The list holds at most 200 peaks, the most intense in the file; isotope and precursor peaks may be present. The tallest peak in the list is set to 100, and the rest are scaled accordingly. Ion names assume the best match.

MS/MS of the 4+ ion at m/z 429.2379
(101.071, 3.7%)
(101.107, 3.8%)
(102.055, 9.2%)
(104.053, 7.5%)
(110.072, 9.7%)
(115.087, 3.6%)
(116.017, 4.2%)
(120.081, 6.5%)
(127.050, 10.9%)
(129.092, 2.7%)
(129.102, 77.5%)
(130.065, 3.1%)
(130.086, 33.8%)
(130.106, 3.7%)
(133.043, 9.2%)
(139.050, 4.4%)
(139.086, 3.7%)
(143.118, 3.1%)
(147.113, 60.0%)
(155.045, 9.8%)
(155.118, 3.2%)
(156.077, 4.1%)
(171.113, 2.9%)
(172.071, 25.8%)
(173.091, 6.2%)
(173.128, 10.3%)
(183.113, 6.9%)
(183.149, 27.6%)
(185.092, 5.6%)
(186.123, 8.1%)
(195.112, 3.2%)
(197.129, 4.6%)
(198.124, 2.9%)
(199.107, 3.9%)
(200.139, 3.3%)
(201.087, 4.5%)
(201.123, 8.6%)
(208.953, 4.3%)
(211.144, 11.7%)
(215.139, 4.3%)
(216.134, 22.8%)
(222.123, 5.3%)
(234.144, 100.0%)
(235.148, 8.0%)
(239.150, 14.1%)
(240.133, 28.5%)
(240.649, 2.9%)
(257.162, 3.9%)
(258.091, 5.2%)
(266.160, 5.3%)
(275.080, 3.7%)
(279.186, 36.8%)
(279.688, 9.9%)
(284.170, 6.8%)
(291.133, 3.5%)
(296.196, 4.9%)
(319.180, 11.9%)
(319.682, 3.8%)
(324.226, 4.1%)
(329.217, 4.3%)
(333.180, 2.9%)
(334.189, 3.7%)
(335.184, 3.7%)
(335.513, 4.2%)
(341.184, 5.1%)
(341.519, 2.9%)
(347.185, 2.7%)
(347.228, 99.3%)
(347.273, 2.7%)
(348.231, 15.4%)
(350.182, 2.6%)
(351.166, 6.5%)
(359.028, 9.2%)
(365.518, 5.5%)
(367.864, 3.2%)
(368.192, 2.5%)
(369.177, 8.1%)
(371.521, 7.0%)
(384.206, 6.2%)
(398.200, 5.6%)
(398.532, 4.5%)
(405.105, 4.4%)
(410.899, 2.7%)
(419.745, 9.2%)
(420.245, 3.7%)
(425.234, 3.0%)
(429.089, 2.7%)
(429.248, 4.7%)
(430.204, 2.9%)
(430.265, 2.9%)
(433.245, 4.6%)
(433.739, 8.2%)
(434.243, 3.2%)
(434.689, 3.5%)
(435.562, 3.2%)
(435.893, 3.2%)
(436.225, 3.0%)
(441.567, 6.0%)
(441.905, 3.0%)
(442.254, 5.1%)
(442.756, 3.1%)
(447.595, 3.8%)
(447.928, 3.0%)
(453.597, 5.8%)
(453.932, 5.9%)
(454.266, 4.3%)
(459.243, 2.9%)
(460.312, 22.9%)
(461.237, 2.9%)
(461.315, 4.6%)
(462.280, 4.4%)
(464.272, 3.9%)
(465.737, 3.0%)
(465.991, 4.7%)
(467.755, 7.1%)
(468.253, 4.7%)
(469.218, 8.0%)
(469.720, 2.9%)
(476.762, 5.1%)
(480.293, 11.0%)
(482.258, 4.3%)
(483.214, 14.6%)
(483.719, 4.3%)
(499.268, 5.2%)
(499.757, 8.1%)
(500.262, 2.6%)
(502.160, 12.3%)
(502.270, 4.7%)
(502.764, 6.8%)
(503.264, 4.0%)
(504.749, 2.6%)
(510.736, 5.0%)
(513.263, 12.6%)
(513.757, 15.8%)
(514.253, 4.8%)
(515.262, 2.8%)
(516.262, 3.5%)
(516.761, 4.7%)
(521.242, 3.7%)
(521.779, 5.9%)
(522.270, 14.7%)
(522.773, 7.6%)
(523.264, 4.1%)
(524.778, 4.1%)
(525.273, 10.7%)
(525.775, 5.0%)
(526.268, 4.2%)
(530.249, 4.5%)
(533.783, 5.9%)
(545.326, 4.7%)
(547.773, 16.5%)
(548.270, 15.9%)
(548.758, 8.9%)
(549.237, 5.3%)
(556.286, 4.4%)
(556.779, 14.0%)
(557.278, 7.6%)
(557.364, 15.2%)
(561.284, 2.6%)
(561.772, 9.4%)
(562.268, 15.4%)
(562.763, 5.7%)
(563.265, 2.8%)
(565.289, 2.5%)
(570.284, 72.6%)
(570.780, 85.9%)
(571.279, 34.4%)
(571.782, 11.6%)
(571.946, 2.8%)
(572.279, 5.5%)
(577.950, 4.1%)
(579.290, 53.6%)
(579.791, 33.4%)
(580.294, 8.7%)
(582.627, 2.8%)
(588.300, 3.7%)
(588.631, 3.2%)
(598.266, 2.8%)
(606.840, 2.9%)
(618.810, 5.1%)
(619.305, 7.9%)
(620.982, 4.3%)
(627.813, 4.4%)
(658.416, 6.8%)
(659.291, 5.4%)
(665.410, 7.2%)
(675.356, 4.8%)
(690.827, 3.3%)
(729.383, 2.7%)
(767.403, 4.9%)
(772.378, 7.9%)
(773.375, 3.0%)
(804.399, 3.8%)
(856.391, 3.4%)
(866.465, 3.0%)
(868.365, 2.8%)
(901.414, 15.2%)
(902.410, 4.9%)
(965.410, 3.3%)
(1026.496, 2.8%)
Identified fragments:
147.113: y1
234.144: y2
347.228: y3
460.312: y4
557.364: y5
279.186: y5^2
257.162: b2
442.254: b7^2
522.270: b8^2
579.290: b9^2
627.813: b10^2
129.102: y1-H2O
130.086: y1-NH3
216.134: y2-H2O
329.217: y3-H2O
239.150: b2-H2O
240.133: b2-NH3
120.081: b2-H2O^2
368.192: b3-H2O
369.177: b3-NH3
185.092: b3-NH3^2
482.258: b4-NH3
767.403: b6-NH3
384.206: b6-NH3^2
866.465: b7-NH3
433.245: b7-H2O^2
433.739: b7-NH3^2
1026.496: b8-NH3
513.263: b8-H2O^2
513.757: b8-NH3^2
570.284: b9-H2O^2
570.780: b9-NH3^2
618.810: b10-H2O^2
619.305: b10-NH3^2
675.356: b11-H2O^2
101.071: a1
173.128: int IS-CO
183.113: int IS-H2O
183.149: int PI-CO
201.123: int IS
211.144: int PI
275.080: int C(+57.02)N
324.226: int PII
530.249: int RVC(+57.02)N
101.107: imm K
102.055: imm E
133.043: imm C(cam)
130.106: y1-H2O isotope
235.148: y2 isotope
279.688: y5^2 isotope
348.231: y3 isotope
434.243: b7-NH3^2 isotope
442.756: b7^2 isotope
461.315: y4 isotope
522.773: b8^2 isotope
571.279: b9-NH3^2 isotope
571.782: b9-NH3^2 2nd isotope
572.279: b9-NH3^2 3rd isotope
579.791: b9^2 isotope
580.294: b9^2 2nd isotope
Hits: {"QKELERVC(+57.02)NPIISK": "99%"}
Mods: carbamidomethylation on C8
Elemental formula: C73H128N22O23S
Monoisotopic mass: 1712.9243 Da
Intensity explained: 60%
Backbone bonds with an ion: 8 of 13
Protein match: Heat shock-related 70 kDa protein 2 (HSPA2, P54652)
Position in protein: 599-612
Protein's organism: Homo sapiens
Order not fixed by the main ion series: Q1-K2, E3-V7

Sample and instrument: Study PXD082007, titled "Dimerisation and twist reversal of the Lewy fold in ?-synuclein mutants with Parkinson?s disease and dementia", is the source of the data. Source organism: Homo sapiens. Sample conditions: material: brain; extract: sarkosyl-insoluble fraction; method: label-free LC-MS/MS, Q Exactive Plus. Enzymatic digestion was performed using trypsin. Peptides were fragmented with HCD.